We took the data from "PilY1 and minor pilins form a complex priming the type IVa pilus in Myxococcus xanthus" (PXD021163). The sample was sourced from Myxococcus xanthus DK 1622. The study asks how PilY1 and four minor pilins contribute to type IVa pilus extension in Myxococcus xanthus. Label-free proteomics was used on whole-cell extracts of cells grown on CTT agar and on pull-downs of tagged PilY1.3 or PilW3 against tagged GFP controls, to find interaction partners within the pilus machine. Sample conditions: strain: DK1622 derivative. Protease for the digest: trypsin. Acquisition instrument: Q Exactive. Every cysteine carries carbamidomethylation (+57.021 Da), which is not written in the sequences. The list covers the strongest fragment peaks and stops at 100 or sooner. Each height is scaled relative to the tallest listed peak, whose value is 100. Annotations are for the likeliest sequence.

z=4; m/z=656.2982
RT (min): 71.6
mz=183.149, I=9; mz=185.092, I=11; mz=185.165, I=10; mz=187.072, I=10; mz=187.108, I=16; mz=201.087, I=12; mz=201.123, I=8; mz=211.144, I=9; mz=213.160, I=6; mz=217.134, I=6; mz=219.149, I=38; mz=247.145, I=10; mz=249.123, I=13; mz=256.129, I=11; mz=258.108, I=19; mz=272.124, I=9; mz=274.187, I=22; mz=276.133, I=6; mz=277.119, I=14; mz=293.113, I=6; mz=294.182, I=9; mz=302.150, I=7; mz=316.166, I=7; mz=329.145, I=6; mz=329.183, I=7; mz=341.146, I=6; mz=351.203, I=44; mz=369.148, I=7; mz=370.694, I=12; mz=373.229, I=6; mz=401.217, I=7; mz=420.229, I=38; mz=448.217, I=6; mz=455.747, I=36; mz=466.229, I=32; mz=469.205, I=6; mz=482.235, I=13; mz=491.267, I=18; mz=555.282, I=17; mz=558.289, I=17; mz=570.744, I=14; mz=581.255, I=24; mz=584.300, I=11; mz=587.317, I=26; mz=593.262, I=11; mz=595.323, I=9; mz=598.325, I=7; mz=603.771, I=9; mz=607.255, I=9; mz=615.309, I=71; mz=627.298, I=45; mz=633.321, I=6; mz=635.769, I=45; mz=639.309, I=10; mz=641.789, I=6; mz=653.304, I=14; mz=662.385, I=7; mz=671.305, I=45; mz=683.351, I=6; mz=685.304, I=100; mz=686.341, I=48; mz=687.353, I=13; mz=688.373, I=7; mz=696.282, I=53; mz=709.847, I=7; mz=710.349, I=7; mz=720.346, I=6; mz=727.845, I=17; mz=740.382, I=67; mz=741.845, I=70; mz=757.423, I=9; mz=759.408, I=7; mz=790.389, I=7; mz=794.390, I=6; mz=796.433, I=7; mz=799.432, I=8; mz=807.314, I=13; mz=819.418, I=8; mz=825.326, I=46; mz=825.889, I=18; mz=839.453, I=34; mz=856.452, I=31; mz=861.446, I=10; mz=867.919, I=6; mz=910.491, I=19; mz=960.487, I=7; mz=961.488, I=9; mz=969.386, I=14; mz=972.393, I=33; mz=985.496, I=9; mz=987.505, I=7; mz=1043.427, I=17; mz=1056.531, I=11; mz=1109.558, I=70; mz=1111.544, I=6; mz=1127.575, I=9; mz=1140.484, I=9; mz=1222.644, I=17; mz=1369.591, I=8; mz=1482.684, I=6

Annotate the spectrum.
185.092,b2
256.129,b3
294.182,y2
302.150,internal PFG
316.166,internal PAF
351.203,y3
401.217,internal PFGV
448.217,y4-H2O
466.229,y4
570.744,y10(2+)
581.255,y5
607.255,b10(2+)
635.769,b11(2+)
685.304,b12(2+)
696.282,y6
741.845,b13(2+)
807.314,y7-H2O
825.326,y7
825.889,b15(2+)
969.386,b8
972.393,y8
1043.427,y9
1140.484,y10
1369.591,b12
1482.684,b13

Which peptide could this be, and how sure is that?
1) SPAYM(+15.99)EHHPFGVIPAFEDDDGFK (confidence 99%)

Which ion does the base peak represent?
The peak at m/z 685.304 is b12(2+): the first 12 residues (SPAYMEHHPFGV), charge 2+.